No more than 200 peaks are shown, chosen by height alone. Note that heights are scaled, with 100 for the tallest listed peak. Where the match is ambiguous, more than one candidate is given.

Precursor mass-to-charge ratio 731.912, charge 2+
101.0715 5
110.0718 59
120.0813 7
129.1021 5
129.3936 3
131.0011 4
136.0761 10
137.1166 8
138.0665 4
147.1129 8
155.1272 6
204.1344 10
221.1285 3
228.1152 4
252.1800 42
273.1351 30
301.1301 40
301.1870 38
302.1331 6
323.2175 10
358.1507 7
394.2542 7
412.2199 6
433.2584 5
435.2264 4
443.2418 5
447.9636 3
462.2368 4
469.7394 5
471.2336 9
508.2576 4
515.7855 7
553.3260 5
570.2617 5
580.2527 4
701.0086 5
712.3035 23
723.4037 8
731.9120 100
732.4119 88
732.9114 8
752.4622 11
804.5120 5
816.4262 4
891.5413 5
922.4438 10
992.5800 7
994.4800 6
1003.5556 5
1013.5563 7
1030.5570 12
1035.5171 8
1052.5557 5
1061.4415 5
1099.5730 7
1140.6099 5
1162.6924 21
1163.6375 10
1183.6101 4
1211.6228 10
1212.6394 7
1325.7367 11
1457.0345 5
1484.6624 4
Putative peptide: HYGITSPISLAAPK[+8.0142]
ID confidence: 0.99
Could also be: -
Mods: a heavy SILAC label on K14 | Elemental formula: C61[13C]6H107N15[15N]2O19 | Monoisotopic mass: 1461.8071 Da | Share of listed intensity explained: 63% | Bonds covered: 10 of 13 | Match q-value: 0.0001 | Species: Homo sapiens | Neutral mass: 1461.809 Da
Fragment ions:
731.9120: precursor 2+
732.4119: precursor 2+ iso1
110.0718: imm(H)
252.1800: y2
301.1301: b2
273.1351: a2
1162.6924: y12
323.2175: y3
136.0761: imm(Y)
471.2336: b4
137.1166: y1-H2O
732.9114: precursor 2+ iso2
723.4037: precursor-NH3 2+
992.5800: y10
394.2542: y4
358.1507: b3
302.1331: b2 iso1
155.1272: y1
469.7394: b9-H2O 2+
1140.6099: b11
804.5120: y8
443.2418: a4
891.5413: y9
435.2264: b8 2+

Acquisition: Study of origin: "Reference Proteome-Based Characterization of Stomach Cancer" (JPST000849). Origin (species): Homo sapiens. Sample details: strain: SNU-1; material: cells; health: stomach cancer; fraction: fraction 7. Digestion: trypsin. Instrument: Q Exactive; fragmentation: HCD.